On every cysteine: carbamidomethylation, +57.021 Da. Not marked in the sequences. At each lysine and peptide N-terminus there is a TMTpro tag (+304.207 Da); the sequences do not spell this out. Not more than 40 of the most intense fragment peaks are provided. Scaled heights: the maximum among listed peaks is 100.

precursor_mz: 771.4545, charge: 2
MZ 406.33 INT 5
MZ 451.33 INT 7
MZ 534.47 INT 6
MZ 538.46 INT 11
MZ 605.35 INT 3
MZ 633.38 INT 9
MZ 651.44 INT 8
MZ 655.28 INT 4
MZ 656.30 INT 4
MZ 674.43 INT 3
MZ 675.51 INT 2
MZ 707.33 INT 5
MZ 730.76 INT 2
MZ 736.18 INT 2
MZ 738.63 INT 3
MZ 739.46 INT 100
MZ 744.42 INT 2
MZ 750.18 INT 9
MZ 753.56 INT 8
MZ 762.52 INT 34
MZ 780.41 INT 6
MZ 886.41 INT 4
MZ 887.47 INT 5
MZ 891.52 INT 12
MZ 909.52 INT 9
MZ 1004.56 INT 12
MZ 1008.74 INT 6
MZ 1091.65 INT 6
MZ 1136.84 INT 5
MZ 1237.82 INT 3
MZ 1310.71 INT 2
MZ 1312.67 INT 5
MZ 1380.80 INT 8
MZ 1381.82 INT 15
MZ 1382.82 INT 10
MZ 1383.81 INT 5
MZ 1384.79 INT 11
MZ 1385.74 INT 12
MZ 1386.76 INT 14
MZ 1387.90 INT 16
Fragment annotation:
451.33  y1 +K
538.46  y2 +S
651.44  y3 +L
780.41  y4 +E
909.52  y5 +E
1008.74  y6 +V
1136.84  y7 +Q
406.33  b1 +T
534.47  b2 +Q
633.38  b3 +V
891.52  b5 +EE
1004.56  b6 +L
1091.65  b7 +S
744.42  b4-H2O
605.35  a3
Matches:
  TQVEELSK | 0.99
Modified residues: only the fixed ones
Molecular formula: C55[13C]14H118N12[15N]4O22
Theoretical neutral mass: 1540.8958 Da
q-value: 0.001
Protein's organism: Homo sapiens
Precursor neutral mass: 1540.894 Da

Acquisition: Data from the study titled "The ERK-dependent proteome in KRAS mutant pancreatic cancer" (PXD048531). The origin of the sample is Homo sapiens. Experimental condition: material: cultured cells; health: pancreatic ductal adenocarcinoma (KRAS mutant); extract: total peptides (global proteome); multiplexed conditions: SCH772984 1 uM vs vehicle (DMSO), 1 h and 24 h; fraction: 16. Cleavage enzyme: trypsin. Instrument: Orbitrap Fusion Lumos (fragmentation by CID). MS2 resolution: low (0.5 m/z tolerance).